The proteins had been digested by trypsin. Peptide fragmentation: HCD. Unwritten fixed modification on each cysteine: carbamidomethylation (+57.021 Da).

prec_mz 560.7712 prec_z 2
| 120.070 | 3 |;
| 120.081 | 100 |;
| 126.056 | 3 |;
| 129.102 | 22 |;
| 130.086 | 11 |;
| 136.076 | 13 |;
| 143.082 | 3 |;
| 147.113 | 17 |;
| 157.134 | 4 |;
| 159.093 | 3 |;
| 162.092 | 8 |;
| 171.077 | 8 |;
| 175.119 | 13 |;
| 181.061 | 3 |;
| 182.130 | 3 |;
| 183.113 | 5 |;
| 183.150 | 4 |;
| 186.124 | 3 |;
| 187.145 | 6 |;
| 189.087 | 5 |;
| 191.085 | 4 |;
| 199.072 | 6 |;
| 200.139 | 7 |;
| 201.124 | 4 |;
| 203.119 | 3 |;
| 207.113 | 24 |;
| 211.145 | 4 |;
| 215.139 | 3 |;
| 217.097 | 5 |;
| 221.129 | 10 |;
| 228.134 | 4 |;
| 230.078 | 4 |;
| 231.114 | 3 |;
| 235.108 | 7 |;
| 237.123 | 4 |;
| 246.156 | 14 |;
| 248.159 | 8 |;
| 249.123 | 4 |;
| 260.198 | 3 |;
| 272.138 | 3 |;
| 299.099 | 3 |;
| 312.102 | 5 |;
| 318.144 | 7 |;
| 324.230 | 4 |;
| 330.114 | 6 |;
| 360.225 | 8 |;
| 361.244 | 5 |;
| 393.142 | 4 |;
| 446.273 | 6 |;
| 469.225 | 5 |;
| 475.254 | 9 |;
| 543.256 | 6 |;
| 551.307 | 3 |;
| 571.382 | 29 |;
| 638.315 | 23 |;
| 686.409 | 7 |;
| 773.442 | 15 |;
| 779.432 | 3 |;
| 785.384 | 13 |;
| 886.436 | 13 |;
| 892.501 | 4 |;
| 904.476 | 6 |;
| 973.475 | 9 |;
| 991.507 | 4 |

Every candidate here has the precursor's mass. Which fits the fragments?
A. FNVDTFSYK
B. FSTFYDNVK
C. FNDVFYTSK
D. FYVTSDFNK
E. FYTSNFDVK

Answer: B

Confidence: secure
Matched peaks: 147.113: y1; 360.225: y3; 475.254: y4; 638.315: y5; 785.384: y6; 886.436: y7; 973.475: y8; 235.108: b2; 129.102: y1-H2O; 130.086: y1-NH3; 217.097: b2-H2O; 318.144: b3-H2O; 207.113: a2; 171.077: internal ST-H2O; 189.087: internal ST; 221.129: internal TF-CO; 230.078: internal DN; 231.114: internal TF-H2O; 249.123: internal TF; 393.142: internal YDN; 120.081: F immonium; 136.076: Y immonium
Another precursor seems to contribute: ESMSDPLLTK (2+, m/z 560.78): 248.159: y2; 361.244: y3; 571.382: y5; 686.409: y6; 773.442: y7